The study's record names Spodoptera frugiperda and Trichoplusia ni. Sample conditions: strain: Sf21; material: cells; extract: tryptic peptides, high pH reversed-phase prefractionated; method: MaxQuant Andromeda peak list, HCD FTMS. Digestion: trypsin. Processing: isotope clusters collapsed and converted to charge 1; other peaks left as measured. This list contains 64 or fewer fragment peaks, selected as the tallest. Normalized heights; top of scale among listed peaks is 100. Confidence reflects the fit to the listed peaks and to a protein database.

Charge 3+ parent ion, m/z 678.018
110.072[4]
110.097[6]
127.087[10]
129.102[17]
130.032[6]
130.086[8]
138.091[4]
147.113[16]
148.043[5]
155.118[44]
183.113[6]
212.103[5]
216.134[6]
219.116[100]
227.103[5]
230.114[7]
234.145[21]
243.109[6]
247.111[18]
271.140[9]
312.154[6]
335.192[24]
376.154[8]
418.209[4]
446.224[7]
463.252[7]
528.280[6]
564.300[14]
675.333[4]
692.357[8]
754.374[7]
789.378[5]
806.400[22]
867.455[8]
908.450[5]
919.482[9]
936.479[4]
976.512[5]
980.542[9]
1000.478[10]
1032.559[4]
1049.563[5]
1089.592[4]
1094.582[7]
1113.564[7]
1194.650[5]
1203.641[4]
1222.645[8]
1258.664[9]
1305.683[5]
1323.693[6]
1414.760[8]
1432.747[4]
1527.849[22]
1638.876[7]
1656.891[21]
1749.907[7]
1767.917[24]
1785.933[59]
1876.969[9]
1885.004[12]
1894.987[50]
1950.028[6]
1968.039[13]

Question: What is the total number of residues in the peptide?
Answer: Length: 17 residues.

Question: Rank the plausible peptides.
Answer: M(ox)VEELRPEIINQTQTSK
Est. probability: 99%

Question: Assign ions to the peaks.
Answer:
y1-H2O: 129.102
y1-NH3: 130.086
y1: 147.113
b2-CH4SO: 183.113
internal-QT-H2O: 212.103
y2-H2O: 216.134
a2: 219.116
internal-PE: 227.103
internal-QT: 230.114
y2: 234.145
internal-NQ: 243.109
b2: 247.111
b3-CH4SO: 312.154
y3: 335.192
b3: 376.154
y4-NH3: 446.224
y4: 463.252
internal-EELR: 528.280
y5: 564.300
y6-NH3: 675.333
y6: 692.357
y7-NH3: 789.378
y7: 806.400
y8: 919.482
b8-CH4SO: 936.479
b8: 1000.478
y9: 1032.559
b9-CH4SO: 1049.563
b9: 1113.564
y11: 1258.664
y12: 1414.760
y13: 1527.849
y14-H2O: 1638.876
y14: 1656.891
y15-H2O: 1767.917
y15: 1785.933
y16: 1885.004

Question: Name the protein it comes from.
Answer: Small ribosomal subunit protein RACK1 (LOC118272196, A0A2H1WAA4, Spodoptera frugiperda), residues 266 to 282.